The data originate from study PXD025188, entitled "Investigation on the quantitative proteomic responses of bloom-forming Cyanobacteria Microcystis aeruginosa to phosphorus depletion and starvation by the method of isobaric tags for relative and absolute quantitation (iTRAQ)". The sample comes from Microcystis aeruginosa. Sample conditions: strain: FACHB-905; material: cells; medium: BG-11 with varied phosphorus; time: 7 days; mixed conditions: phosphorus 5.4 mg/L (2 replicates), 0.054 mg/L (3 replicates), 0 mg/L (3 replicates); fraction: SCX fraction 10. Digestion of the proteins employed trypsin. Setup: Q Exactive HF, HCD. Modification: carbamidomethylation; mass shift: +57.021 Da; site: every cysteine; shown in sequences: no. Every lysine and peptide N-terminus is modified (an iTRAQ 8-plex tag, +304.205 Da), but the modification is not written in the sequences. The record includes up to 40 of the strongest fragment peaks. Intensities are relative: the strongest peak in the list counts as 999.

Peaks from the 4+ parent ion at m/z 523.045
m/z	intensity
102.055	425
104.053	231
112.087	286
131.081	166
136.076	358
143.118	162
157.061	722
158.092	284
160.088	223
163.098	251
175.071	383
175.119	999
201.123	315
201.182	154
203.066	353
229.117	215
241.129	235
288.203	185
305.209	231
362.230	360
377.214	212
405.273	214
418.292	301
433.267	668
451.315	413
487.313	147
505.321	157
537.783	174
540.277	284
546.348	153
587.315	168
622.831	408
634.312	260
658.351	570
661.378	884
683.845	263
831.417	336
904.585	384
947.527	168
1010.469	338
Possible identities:
1) GAIDIAAVSRPLTESER (prob. 99%)
Formula: C82[13C]7H153N26[15N]O30; Cleavages seen: 10 of 16; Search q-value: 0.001; Protein: Phosphate-binding protein PstS homolog (MAE_32380, B0JLN6); Species: Microcystis aeruginosa
Interpreted peaks: 175.119 is y1 +R, 831.417 is y7, 537.783 is y9(2+) +SR, 587.315 is y10(2+) +V, 622.831 is y11(2+) +A, 658.351 is y12(2+) +A, 362.230 is b1 +G, 433.267 is b2 +A, 546.348 is b3 +I, 661.378 is b4 +D, 158.092 is y1-NH3, 405.273 is a2, 201.123 is internal ID-CO, 229.117 is internal ID, 102.055 is immonium E, 112.087 is immonium R-NH3